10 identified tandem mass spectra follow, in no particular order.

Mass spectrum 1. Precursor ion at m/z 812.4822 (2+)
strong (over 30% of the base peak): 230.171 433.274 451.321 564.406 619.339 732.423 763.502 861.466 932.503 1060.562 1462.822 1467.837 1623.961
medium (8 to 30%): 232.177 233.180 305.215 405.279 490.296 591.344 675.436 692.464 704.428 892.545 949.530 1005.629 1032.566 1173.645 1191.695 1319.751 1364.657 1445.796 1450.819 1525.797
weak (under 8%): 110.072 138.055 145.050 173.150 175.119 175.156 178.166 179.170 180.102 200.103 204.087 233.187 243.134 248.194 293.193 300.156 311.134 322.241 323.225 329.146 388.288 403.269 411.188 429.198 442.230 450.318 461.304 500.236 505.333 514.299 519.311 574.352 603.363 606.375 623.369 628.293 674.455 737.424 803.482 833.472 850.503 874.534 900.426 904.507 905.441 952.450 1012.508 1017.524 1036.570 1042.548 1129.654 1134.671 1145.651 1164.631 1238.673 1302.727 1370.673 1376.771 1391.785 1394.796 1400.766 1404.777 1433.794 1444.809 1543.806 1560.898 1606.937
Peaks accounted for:
451.321 y1 +K(tmtpro)
564.406 y2 +I
692.464 y3 +Q
763.502 y4 +A
892.545 y5 +E
1005.629 y6 +I
1134.671 y7 +E
1191.695 y8 +G
433.274 b1 +(tmtpro)-Q
490.296 b2 +G
619.339 b3 +E
732.423 b4 +I
861.466 b5 +E
932.503 b6 +A
1060.562 b7 +Q
1173.645 b8 +I
674.455 y3-H2O
675.436 y3-NH3
874.534 y5-H2O
1042.548 b7-H2O
405.279 a1
591.344 a3
704.428 a4
833.472 a5
904.507 a6
1032.566 a7
1145.651 a8
803.482 prec-H2O^2
1623.961 prec
200.103 internal AQ
243.134 internal EI
300.156 internal GEI
311.134 internal EAQ-H2O
329.146 internal EAQ
429.198 internal GEIE
442.230 internal IEAQ
305.215 tag ion
What it could be:
1. (tmtpro)-QGEIEAQIK(tmtpro) [99%]
From protein: Dystrophin (DMD, P11532); Position in protein: 2313-2321

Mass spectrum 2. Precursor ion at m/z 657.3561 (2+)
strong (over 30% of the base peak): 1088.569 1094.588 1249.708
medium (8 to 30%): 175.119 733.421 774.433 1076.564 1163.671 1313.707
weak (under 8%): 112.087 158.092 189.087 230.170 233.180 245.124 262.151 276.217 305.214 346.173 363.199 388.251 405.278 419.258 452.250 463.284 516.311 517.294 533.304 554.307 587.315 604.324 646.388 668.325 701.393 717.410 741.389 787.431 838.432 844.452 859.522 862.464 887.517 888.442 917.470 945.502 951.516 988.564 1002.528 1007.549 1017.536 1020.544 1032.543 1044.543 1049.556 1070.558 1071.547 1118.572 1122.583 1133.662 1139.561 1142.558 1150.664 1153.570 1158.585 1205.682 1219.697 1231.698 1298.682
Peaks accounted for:
175.119 y1 +R
262.151 y2 +S
363.199 y3 +T
533.304 y5 +GI
646.388 y6 +L
733.421 y7 +S
862.464 y8 +E
452.250 b1 +(tmtpro)-M(ox)
668.325 b3 +ES
838.432 b5 +LG
951.516 b6 +I
158.092 y1-NH3
245.124 y2-NH3
346.173 y3-NH3
844.452 y8-H2O
517.294 b2-CH4SO
604.324 b3-CH4SO
717.410 b4-CH4SO
774.433 b5-CH4SO
887.517 b6-CH4SO
988.564 b7-CH4SO
1313.707 prec
112.087 imm R-NH3
305.214 tag ion
What it could be:
1. (tmtpro)-M(ox)ESLGITSR [90%]
From protein: Complement component C8 alpha chain (C8A, P07357); Position in protein: 362-370

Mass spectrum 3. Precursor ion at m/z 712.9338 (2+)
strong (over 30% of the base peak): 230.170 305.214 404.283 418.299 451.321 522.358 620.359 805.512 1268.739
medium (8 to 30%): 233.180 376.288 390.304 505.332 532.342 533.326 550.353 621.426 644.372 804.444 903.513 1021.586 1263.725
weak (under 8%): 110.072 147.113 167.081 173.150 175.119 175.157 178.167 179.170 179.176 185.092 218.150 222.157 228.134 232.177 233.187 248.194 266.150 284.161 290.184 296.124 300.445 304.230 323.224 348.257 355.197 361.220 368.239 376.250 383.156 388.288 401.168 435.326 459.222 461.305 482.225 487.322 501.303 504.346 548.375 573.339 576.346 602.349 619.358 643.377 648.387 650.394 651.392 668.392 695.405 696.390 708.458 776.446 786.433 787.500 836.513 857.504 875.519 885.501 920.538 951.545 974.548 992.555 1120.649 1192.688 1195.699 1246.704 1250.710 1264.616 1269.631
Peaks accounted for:
451.321 y1 +K(tmtpro)
522.358 y2 +A
621.426 y3 +V
708.458 y4 +S
805.512 y5 +P
920.538 y6 +D
1021.586 y7 +T
404.283 b1 +(tmtpro)-V
505.332 b2 +T
620.359 b3 +D
804.444 b5 +PS
903.513 b6 +V
974.548 b7 +A
504.346 y2-H2O
787.500 y5-H2O
487.322 b2-H2O
602.349 b3-H2O
786.433 b5-H2O
885.501 b6-H2O
376.288 a1
776.446 a5
875.519 a6
167.081 internal PS-H2O
185.092 internal PS
266.150 internal PSV-H2O
284.161 internal PSV
355.197 internal PSVA
401.168 internal TDPS
305.214 tag ion
What it could be:
1. (tmtpro)-VTDPSVAK(tmtpro) [99%]
From protein: Protein O-GlcNAcase (OGA, O60502); Position in protein: 851-858

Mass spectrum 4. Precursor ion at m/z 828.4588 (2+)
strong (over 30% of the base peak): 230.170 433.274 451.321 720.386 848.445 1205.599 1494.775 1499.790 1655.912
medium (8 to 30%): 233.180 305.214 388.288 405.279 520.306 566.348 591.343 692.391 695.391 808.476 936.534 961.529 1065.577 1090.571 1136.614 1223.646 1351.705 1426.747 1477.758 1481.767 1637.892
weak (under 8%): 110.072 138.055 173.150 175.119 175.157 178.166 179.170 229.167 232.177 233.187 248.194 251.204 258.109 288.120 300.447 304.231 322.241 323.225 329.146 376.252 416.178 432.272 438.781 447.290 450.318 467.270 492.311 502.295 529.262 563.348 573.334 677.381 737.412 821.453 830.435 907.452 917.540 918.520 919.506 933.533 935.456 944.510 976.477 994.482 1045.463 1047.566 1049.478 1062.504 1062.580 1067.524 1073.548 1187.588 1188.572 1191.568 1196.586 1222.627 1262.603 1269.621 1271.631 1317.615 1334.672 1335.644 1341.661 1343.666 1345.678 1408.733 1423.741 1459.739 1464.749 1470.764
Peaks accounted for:
451.321 y1 +K(tmtpro)
566.348 y2 +D
695.391 y3 +E
808.476 y4 +L
936.534 y5 +Q
1065.577 y6 +E
1136.614 y7 +A
1223.646 y8 +S
433.274 b1 +(tmtpro)-Q
520.306 b2 +S
591.343 b3 +A
720.386 b4 +E
848.445 b5 +Q
961.529 b6 +L
1090.571 b7 +E
1205.599 b8 +D
677.381 y3-H2O
918.520 y5-H2O
919.506 y5-NH3
1047.566 y6-H2O
502.295 b2-H2O
573.334 b3-H2O
830.435 b5-H2O
944.510 b6-NH3
1073.548 b7-NH3
1187.588 b8-H2O
1188.572 b8-NH3
405.279 a1
492.311 a2
563.348 a3
692.391 a4
933.533 a6
1062.580 a7
1655.912 prec
258.109 internal EQ
288.120 internal SAE
329.146 internal AEQ
416.178 internal SAEQ
305.214 tag ion
What it could be:
1. (tmtpro)-QSAEQLEDK(tmtpro) [99%]
From protein: Phosphoacetylglucosamine mutase (PGM3, O95394); Position in protein: 389-397

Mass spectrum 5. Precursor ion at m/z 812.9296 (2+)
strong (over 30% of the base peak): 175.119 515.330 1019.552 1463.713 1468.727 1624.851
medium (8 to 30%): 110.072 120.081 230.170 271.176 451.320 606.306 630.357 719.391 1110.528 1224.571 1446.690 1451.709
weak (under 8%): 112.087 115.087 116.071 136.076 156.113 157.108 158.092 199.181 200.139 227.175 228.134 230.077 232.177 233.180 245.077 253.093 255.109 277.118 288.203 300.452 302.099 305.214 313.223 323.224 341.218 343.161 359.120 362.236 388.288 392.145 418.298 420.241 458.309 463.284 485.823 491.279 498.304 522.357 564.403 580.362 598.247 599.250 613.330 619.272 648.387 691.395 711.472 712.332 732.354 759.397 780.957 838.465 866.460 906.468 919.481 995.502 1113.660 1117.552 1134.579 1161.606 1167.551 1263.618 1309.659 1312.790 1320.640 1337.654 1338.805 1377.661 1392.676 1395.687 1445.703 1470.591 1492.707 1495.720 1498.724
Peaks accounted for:
175.119 y1 +R
288.203 y2 +I
458.309 y4 +GI
515.330 y5 +G
630.357 y6 +D
759.397 y7 +E
906.468 y8 +F
1019.552 y9 +L
1134.579 y10 +D
1263.618 y11 +E
362.236 b1 +(tmtpro)-G
491.279 b2 +E
606.306 b3 +D
719.391 b4 +L
866.460 b5 +F
995.502 b6 +E
1110.528 b7 +D
1167.551 b8 +G
1224.571 b9 +G
1337.654 b10 +I
157.108 y1-H2O
158.092 y1-NH3
271.176 y2-NH3
498.304 y5-NH3
613.330 y6-NH3
1117.552 y10-NH3
463.284 a2
691.395 a4
838.465 a5
1309.659 a10
1624.851 prec
199.181 internal II-CO
227.175 internal II
228.134 internal GGI
230.077 internal DGG
245.077 internal ED
277.118 internal FE
302.099 internal EDG
341.218 internal GGII
343.161 internal DGGI
359.120 internal EDGG
392.145 internal FED
112.087 imm R-NH3
120.081 imm F
305.214 tag ion
What it could be:
1. (tmtpro)-GEDLFEDGGIIR [99%]
From protein: Peptidyl-prolyl cis-trans isomerase FKBP5 (FKBP5, Q13451); Position in protein: 139-150

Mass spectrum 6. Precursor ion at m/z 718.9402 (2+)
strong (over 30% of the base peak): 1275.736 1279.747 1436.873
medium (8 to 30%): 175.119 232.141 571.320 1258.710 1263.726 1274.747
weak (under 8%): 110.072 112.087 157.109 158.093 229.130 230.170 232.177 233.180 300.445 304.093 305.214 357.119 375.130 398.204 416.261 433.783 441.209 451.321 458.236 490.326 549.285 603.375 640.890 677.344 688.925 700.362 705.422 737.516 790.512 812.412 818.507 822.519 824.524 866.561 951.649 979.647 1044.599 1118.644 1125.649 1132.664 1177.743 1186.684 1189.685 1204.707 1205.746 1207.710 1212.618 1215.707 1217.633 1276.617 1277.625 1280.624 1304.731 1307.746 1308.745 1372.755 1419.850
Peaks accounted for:
175.119 y1 +R
232.141 y2 +G
458.236 y4 +PE
571.320 y5 +L
700.362 y6 +E
737.516 b1 +(tmtpro)-K(tmtpro)
866.561 b2 +E
979.647 b3 +L
1205.746 b5 +PE
603.375 b5^2
157.109 y1-H2O
158.093 y1-NH3
441.209 y4-NH3
951.649 a3
1177.743 a5
1436.873 prec
112.087 imm R-NH3
305.214 tag ion
What it could be:
1. (tmtpro)-K(tmtpro)ELPEGR [90%]
From protein: Titin (TTN, Q8WZ42); Position in protein: 23405-23411

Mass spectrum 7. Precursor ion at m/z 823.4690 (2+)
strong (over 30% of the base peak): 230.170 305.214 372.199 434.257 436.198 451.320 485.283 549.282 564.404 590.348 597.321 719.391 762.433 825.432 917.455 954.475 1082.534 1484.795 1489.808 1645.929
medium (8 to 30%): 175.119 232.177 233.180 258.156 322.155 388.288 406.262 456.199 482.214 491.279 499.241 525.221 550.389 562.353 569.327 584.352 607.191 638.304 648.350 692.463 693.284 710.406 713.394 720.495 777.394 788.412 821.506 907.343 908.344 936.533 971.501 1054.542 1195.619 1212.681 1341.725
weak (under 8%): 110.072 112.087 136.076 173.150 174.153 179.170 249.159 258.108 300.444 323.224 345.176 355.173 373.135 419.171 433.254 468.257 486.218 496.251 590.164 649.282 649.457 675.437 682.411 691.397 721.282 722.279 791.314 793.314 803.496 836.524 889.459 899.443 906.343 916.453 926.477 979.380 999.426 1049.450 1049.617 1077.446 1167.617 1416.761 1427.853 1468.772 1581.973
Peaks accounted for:
451.320 y1 +K(tmtpro)
564.404 y2 +I
692.463 y3 +Q
821.506 y4 +E
936.533 y5 +D
1049.617 y6 +L
1212.681 y7 +Y
434.257 b1 +(tmtpro)-E
597.321 b2 +Y
710.406 b3 +L
825.432 b4 +D
954.475 b5 +E
1082.534 b6 +Q
1195.619 b7 +I
675.437 y3-NH3
803.496 y4-H2O
406.262 a1
569.327 a2
682.411 a3
926.477 a5
1054.542 a6
1167.617 a7
1645.929 prec
373.135 internal DEQ
486.218 internal LDEQ
136.076 imm Y
305.214 tag ion
What it could be:
1. (tmtpro)-EYLDEQIK(tmtpro) [99%]
From protein: Kinesin-like protein KIF13A (KIF13A, Q9H1H9); Position in protein: 1107-1114

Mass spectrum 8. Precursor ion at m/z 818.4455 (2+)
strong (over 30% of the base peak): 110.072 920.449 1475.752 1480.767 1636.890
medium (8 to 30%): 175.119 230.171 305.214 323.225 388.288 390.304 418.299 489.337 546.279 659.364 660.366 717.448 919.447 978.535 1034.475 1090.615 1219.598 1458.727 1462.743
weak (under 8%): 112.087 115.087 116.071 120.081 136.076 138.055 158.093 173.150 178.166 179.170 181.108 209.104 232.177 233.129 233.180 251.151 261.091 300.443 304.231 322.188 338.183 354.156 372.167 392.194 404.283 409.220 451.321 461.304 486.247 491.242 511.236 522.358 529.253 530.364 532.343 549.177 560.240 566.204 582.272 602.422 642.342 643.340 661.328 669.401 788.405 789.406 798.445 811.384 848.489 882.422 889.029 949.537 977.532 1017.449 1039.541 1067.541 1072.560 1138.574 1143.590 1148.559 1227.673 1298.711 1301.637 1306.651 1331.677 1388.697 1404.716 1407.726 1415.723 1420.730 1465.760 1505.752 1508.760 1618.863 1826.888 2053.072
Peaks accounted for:
175.119 y1 +R
338.183 y2 +Y
409.220 y3 +A
546.279 y4 +H
659.364 y5 +I
788.405 y6 +E
919.447 y7 +M
1034.475 y8 +D
418.299 b1 +(tmtpro)-L
489.337 b2 +A
602.422 b3 +L
717.448 b4 +D
848.489 b5 +M
977.532 b6 +E
1090.615 b7 +I
1227.673 b8 +H
1298.711 b9 +A
158.093 y1-NH3
392.194 y3-NH3
529.253 y4-NH3
642.342 y5-NH3
1017.449 y8-NH3
390.304 a1
949.537 a6
322.188 internal IHA
372.167 internal HAY
511.236 internal MEIH
110.072 imm H
112.087 imm R-NH3
136.076 imm Y
305.214 tag ion
789.406 y6 13C
What it could be:
1. (tmtpro)-LALDMEIHAYR [99%]
From protein: Prelamin-A/C (LMNA, P02545); Position in protein: 367-377

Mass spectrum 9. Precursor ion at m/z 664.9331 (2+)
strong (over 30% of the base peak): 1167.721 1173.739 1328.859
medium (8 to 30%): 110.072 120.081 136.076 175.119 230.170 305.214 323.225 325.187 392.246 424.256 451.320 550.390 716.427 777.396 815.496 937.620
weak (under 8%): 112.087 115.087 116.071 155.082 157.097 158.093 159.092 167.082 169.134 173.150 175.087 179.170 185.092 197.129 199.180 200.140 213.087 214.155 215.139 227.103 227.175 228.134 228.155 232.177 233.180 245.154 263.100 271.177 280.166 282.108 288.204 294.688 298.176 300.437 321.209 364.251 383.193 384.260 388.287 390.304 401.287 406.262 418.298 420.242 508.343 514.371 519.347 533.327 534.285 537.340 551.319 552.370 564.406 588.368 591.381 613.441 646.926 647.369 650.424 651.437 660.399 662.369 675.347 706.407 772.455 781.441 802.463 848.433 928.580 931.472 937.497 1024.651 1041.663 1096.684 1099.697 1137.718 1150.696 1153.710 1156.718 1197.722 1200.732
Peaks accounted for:
175.119 y1 +R
288.204 y2 +L
401.287 y3 +L
514.371 y4 +I
613.441 y5 +V
937.620 y8 +PVQ
392.246 b1 +(tmtpro)-S
588.368 b3 +PV
716.427 b4 +Q
815.496 b5 +V
928.580 b6 +I
1041.663 b7 +L
158.093 y1-NH3
271.177 y2-NH3
384.260 y3-NH3
1137.718 b8-NH3
364.251 a1
1328.859 prec
112.087 imm R-NH3
305.214 tag ion
What it could be:
1. (tmtpro)-SPVQVILLR [99%]
From protein: Transmembrane protein 201 (TMEM201, Q5SNT2); Position in protein: 210-218

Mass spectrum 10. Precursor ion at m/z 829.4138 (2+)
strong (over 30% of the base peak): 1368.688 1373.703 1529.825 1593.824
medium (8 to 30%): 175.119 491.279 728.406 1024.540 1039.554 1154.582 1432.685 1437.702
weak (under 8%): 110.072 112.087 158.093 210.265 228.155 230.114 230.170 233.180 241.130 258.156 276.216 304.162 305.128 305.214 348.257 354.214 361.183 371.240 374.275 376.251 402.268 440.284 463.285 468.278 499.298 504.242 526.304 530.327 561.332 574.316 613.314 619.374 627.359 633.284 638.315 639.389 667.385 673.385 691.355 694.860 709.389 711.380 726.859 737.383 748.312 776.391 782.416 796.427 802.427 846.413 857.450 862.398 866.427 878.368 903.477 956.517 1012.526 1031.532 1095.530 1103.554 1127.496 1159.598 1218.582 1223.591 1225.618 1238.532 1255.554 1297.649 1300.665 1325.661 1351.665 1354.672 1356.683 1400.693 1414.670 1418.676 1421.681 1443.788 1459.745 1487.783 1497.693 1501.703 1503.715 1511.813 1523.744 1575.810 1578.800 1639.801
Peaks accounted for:
175.119 y1 +R
691.355 y5
376.251 b1 +(tmtpro)-A
491.279 b2 +D
638.315 b3 +M(ox)
737.383 b4 +V
866.427 b5 +E
1095.530 b7 +TQ
1223.591 b8 +Q
158.093 y1-NH3
258.156 y2-CH4SO
305.128 y2-NH3
371.240 y3-CH4SO
499.298 y4-CH4SO
627.359 y5-CH4SO
728.406 y6-CH4SO
857.450 y7-CH4SO
956.517 y8-CH4SO
1103.554 y9-CH4SO
1218.582 y10-CH4SO
633.284 y10-NH3^2
574.316 b3-CH4SO
673.385 b4-CH4SO
802.427 b5-CH4SO
903.477 b6-CH4SO
1031.532 b7-CH4SO
1159.598 b8-CH4SO
348.257 a1
463.285 a2
709.389 a4
112.087 imm R-NH3
305.214 tag ion
What it could be:
1. (tmtpro)-ADM(ox)VETQQLM(ox)R [90%]
From protein: EH domain-containing protein 2 (EHD2, Q9NZN4); Position in protein: 221-231

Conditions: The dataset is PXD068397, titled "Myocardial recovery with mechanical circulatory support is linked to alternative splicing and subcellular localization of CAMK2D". The specimen is from Homo sapiens. Cleaved with trypsin. Mass spectrometer used: Q Exactive HF-X. Charge deconvolution was applied to those fragments whose charge was readable.